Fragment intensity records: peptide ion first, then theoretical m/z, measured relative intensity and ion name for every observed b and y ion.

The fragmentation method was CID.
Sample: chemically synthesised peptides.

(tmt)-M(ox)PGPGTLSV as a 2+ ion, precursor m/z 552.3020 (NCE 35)
mz:205.118 int:250 <y2>
mz:318.202 int:125 <y3>
mz:377.206 int:999 <b1>
mz:419.250 int:37 <y4>
mz:474.258 int:50 <b2>
mz:476.271 int:175 <y5>
mz:531.280 int:474 <b3>
mz:573.324 int:175 <y6>
mz:630.346 int:25 <y7>
mz:685.354 int:62 <b5>
mz:727.398 int:900 <y8>
mz:786.402 int:474 <b6>
mz:899.486 int:650 <b7>
mz:986.518 int:12 <b8>

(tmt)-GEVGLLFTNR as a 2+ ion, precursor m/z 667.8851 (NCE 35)
mz:287.192 int:120 <b1>
mz:289.162 int:30 <y2>
mz:390.210 int:80 <y3>
mz:410.737 int:10 <y7^2>
mz:416.234 int:739 <b2>
mz:460.272 int:30 <y8^2>
mz:515.303 int:380 <b3>
mz:537.278 int:220 <y4>
mz:572.324 int:290 <b4>
mz:650.362 int:549 <y5>
mz:685.408 int:649 <b5>
mz:763.446 int:100 <y6>
mz:798.492 int:999 <b6>
mz:820.468 int:529 <y7>
mz:919.536 int:569 <y8>
mz:945.561 int:470 <b7>
mz:1046.608 int:170 <b8>
mz:1048.579 int:120 <y9>
mz:1160.651 int:320 <b9>

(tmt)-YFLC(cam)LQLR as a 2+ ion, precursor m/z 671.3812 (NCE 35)
mz:288.203 int:60 <y2>
mz:345.192 int:10 <y5^2>
mz:393.234 int:519 <b1>
mz:401.734 int:50 <y6^2>
mz:416.262 int:60 <y3>
mz:475.268 int:40 <y7^2>
mz:529.346 int:110 <y4>
mz:540.302 int:519 <b2>
mz:653.386 int:669 <b3>
mz:689.376 int:300 <y5>
mz:802.460 int:529 <y6>
mz:813.417 int:689 <b4>
mz:926.501 int:370 <b5>
mz:949.529 int:999 <y7>
mz:1054.559 int:639 <b6>
mz:1167.643 int:260 <b7>

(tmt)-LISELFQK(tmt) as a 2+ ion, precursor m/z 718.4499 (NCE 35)
mz:343.254 int:739 <b1>
mz:376.276 int:360 <y1>
mz:456.338 int:599 <b2>
mz:504.334 int:380 <y2>
mz:543.370 int:230 <b3>
mz:547.326 int:20 <y7^2>
mz:651.403 int:649 <y3>
mz:672.413 int:659 <b4>
mz:764.487 int:519 <y4>
mz:785.497 int:559 <b5>
mz:893.529 int:240 <y5>
mz:932.565 int:300 <b6>
mz:980.561 int:999 <y6>
mz:1060.624 int:240 <b7>
mz:1093.646 int:739 <y7>

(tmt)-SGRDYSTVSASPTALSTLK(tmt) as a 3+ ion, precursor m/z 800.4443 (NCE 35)
mz:317.202 int:10 <b1>
mz:323.180 int:70 <b4^2>
mz:376.276 int:300 <y1>
mz:448.227 int:20 <b6^2>
mz:489.360 int:280 <y2>
mz:498.751 int:30 <b7^2>
mz:530.325 int:120 <b3>
mz:548.285 int:100 <b8^2>
mz:573.850 int:50 <y9^2>
mz:590.407 int:370 <y3>
mz:591.801 int:240 <b9^2>
mz:609.369 int:10 <y10^2>
mz:627.320 int:310 <b10^2>
mz:645.352 int:90 <b4>
mz:652.885 int:60 <y11^2>
mz:670.836 int:999 <b11^2>
mz:677.440 int:839 <y4>
mz:702.419 int:10 <y12^2>
mz:719.362 int:90 <b12^2>
mz:752.943 int:50 <y13^2>
mz:769.886 int:450 <b13^2>
mz:790.524 int:320 <y5>
mz:805.405 int:340 <b14^2>
mz:861.561 int:659 <y6>
mz:877.991 int:40 <y15^2>
mz:905.463 int:430 <b16^2>
mz:955.987 int:100 <b17^2>
mz:962.608 int:130 <y7>
mz:996.495 int:20 <b7>
mz:1012.529 int:180 <b18^2>
mz:1013.555 int:30 <y17^2>
mz:1042.065 int:140 <y18^2>
mz:1059.661 int:480 <y8>
mz:1095.563 int:90 <b8>
mz:1146.693 int:110 <y9>
mz:1182.595 int:30 <b9>
mz:1217.730 int:40 <y10>
mz:1253.632 int:120 <b10>
mz:1304.762 int:70 <y11>
mz:1340.664 int:240 <b11>
mz:1609.802 int:10 <b14>
mz:1754.974 int:20 <y15>

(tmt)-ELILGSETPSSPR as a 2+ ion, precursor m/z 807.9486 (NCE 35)
mz:272.172 int:40 <y2>
mz:359.204 int:559 <y3>
mz:446.236 int:30 <y4>
mz:472.297 int:759 <b2>
mz:543.289 int:280 <y5>
mz:585.381 int:999 <b3>
mz:644.336 int:809 <y6>
mz:698.465 int:619 <b4>
mz:755.486 int:230 <b5>
mz:773.379 int:130 <y7>
mz:842.518 int:140 <b6>
mz:860.411 int:150 <y8>
mz:917.432 int:949 <y9>
mz:971.561 int:509 <b7>
mz:1030.516 int:909 <y10>
mz:1072.609 int:310 <b8>
mz:1143.600 int:420 <y11>
mz:1256.684 int:320 <y12>
mz:1343.726 int:50 <b11>
mz:1440.778 int:30 <b12>

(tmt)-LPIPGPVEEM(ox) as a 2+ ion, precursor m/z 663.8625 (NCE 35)
mz:295.096 int:10 <y2>
mz:343.254 int:30 <b1>
mz:424.138 int:30 <y3>
mz:553.391 int:959 <b3>
mz:620.260 int:20 <y5>
mz:707.465 int:10 <b5>
mz:774.334 int:999 <y7>
mz:903.586 int:90 <b7>
mz:984.471 int:30 <y9>
mz:1032.629 int:40 <b8>
mz:1161.672 int:30 <b9>

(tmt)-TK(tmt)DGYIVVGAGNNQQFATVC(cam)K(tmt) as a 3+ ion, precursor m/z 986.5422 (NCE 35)
mz:331.218 int:24 <b1>
mz:368.715 int:12 <y4^2>
mz:376.276 int:235 <y1>
mz:402.255 int:400 <b3^2>
mz:430.766 int:35 <b4^2>
mz:512.297 int:200 <b5^2>
mz:536.306 int:764 <y2>
mz:541.797 int:35 <y7^2>
mz:568.839 int:364 <b6^2>
mz:618.374 int:623 <b7^2>
mz:635.375 int:364 <y3>
mz:662.848 int:12 <y9^2>
mz:667.908 int:540 <b8^2>
mz:688.476 int:47 <b2>
mz:696.419 int:317 <b9^2>
mz:719.869 int:24 <y10^2>
mz:731.937 int:470 <b10^2>
mz:736.422 int:611 <y4>
mz:748.380 int:47 <y11^2>
mz:760.448 int:223 <b11^2>
mz:783.898 int:82 <y12^2>
mz:803.503 int:329 <b3>
mz:807.460 int:658 <y5>
mz:812.409 int:259 <y13^2>
mz:817.469 int:364 <b12^2>
mz:860.524 int:35 <b4>
mz:861.943 int:165 <y14^2>
mz:874.491 int:341 <b13^2>
mz:911.478 int:517 <y15^2>
mz:938.520 int:482 <b14^2>
mz:954.528 int:999 <y6>
mz:968.020 int:364 <y16^2>
mz:1002.549 int:447 <b15^2>
mz:1023.588 int:82 <b5>
mz:1049.551 int:12 <y17^2>
mz:1076.084 int:705 <b16^2>
mz:1078.062 int:12 <y18^2>
mz:1082.587 int:317 <y7>
mz:1111.602 int:611 <b17^2>
mz:1135.575 int:12 <y19^2>
mz:1136.672 int:223 <b6>
mz:1162.126 int:435 <b18^2>
mz:1210.645 int:165 <y8>
mz:1211.660 int:576 <b19^2>
mz:1235.740 int:294 <b7>
mz:1291.676 int:106 <b20^2>
mz:1314.204 int:47 <y20^2>
mz:1324.688 int:94 <y9>
mz:1334.808 int:552 <b8>
mz:1391.830 int:200 <b9>
mz:1438.731 int:71 <y10>
mz:1462.867 int:176 <b10>
mz:1495.752 int:176 <y11>
mz:1519.888 int:82 <b11>
mz:1566.790 int:47 <y12>
mz:1623.811 int:212 <y13>
mz:1633.931 int:24 <b12>
mz:1722.880 int:71 <y14>
mz:1821.948 int:12 <y15>
mz:1876.033 int:35 <b14>

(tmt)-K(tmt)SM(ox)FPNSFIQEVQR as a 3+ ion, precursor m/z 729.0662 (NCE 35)
mz:402.246 int:500 <y3>
mz:484.786 int:500 <b4^2>
mz:659.347 int:500 <y5>
mz:763.926 int:500 <b9^2>
mz:772.431 int:500 <y6>
mz:892.476 int:999 <b11^2>
mz:1006.532 int:999 <y8>
mz:1217.627 int:999 <y10>

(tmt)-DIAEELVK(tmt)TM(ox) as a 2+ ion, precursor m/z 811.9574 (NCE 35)
mz:345.197 int:222 <b1>
mz:458.281 int:111 <b2>
mz:529.318 int:111 <b3>
mz:624.359 int:111 <y3>
mz:658.361 int:222 <b4>
mz:678.911 int:999 <b8^2>
mz:729.434 int:666 <b9^2>
mz:787.404 int:222 <b5>
mz:900.488 int:222 <b6>
mz:999.556 int:222 <b7>
mz:1165.634 int:111 <y8>

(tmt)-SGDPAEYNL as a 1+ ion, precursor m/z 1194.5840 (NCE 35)
mz:374.224 int:20 <b2>
mz:489.251 int:999 <b3>
mz:586.303 int:20 <b4>
mz:657.341 int:90 <b5>
mz:706.341 int:110 <y6>
mz:786.383 int:340 <b6>
mz:949.446 int:240 <b7>
mz:1063.489 int:260 <b8>

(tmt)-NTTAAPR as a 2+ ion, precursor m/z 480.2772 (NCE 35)
mz:175.119 int:120 <y1>
mz:272.172 int:90 <y2>
mz:343.209 int:40 <y3>
mz:344.213 int:150 <b1>
mz:414.246 int:80 <y4>
mz:445.261 int:80 <b2>
mz:515.294 int:130 <y5>
mz:546.308 int:100 <b3>
mz:616.341 int:190 <y6>
mz:617.346 int:440 <b4>
mz:688.383 int:999 <b5>
mz:785.435 int:70 <b6>